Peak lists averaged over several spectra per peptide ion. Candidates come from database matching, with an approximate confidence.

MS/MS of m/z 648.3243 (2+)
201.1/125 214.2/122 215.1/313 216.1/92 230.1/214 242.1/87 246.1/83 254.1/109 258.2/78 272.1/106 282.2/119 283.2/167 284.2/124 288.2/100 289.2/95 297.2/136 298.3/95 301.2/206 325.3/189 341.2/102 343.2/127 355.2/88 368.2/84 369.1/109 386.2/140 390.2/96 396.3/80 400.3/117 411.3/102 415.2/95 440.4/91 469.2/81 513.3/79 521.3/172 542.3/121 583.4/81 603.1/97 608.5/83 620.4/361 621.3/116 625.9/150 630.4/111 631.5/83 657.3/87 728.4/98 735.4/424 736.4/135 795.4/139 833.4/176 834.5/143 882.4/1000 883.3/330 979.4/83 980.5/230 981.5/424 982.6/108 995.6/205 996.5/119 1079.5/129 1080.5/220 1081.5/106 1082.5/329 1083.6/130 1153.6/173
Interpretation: AAASLFDVMNTR
Match probability: 99%
Competing matches: -
Modified residues: none | Formula: C55H90N16O18S | Theoretical neutral mass: 1294.6340 Da | Cleavages seen: 8 of 11 | Organism: Escherichia coli | Residues the ladder does not order: N10-R12
Annotated peaks:
201.1/125(?) 214.2/122(b3) 215.1/313(?) 216.1/92(?) 230.1/214(?) 242.1/87(?) 246.1/83(?) 254.1/109(?) 258.2/78(y2-H2O) 272.1/106(?) 282.2/119(?) 283.2/167(b4-H2O) 284.2/124(?) 288.2/100(?) 289.2/95(?) 297.2/136(?) 298.3/95(?) 301.2/206(b4) 325.3/189(?) 341.2/102(?) 343.2/127(?) 355.2/88(?) 368.2/84(y6²⁺) 369.1/109(?) 386.2/140(a5) 390.2/96(y3) 396.3/80(b5-H2O) 400.3/117(?) 411.3/102(?) 415.2/95(?) 440.4/91(?) 469.2/81(?) 513.3/79(?) 521.3/172(y4) 542.3/121(?) 583.4/81(?) 603.1/97(?) 608.5/83(?) 620.4/361(y5) 621.3/116(y5 iso1) 625.9/150(?) 630.4/111(?) 631.5/83(?) 657.3/87(?) 728.4/98(?) 735.4/424(y6) 736.4/135(y6 iso1) 795.4/139(?) 833.4/176(?) 834.5/143(?) 882.4/1000(y7) 883.3/330(y7 iso1) 979.4/83(?) 980.5/230(?) 981.5/424(?) 982.6/108(?) 995.6/205(y8) 996.5/119(y8 iso1) 1079.5/129(?) 1080.5/220(?) 1081.5/106(?) 1082.5/329(y9) 1083.6/130(y9 iso1) 1153.6/173(y10)

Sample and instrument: Source species: Escherichia coli. Fragmentation was done with HCD. MS2 resolution: low (0.5 m/z tolerance).